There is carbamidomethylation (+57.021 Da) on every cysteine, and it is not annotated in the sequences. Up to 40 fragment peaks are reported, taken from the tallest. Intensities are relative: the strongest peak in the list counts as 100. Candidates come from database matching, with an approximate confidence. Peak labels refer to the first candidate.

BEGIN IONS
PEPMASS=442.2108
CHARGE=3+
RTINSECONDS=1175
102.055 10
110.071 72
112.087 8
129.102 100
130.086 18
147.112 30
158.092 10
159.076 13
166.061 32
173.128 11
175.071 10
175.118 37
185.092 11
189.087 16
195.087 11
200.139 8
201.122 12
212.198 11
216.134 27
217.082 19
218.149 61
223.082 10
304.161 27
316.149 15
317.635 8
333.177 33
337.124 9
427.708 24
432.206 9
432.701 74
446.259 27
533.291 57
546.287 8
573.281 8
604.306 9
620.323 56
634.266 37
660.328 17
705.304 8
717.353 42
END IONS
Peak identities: y1-H2O at 129.102; y2 at 218.149; y5 at 533.291; y6 at 620.323; b6 at 634.266; y3 at 333.177; y1 at 147.112; b2 at 216.134; y4 at 446.259; int(SE) at 217.082; y1-NH3 at 130.086; int(SE-CO) at 189.087; y3-NH3 at 316.149; int(AS) at 159.076; y2-NH3 at 201.122; int(SS) at 175.071; Imm-E at 102.055; b4 at 432.206; b7 at 705.304; b6(2+) at 317.635; y2-H2O at 200.139
Best candidate: SKSESDASSLDAK, probability 99%
Modifications: none; Formula: C52H89N15O25; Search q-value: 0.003; Measured neutral mass: 1323.611 Da

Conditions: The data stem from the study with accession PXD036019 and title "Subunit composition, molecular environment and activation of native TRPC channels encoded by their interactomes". Organisms in this study: Mus musculus and Rattus norvegicus. Sample details: material: brain plasma membrane-enriched fraction; genotype: TRPC1 knockout; treatment: affinity purification with anti-TRPC1 antibodies (1A+1B); extract: solubilised in ComplexioLyte CL-91. The digesting enzyme was trypsin.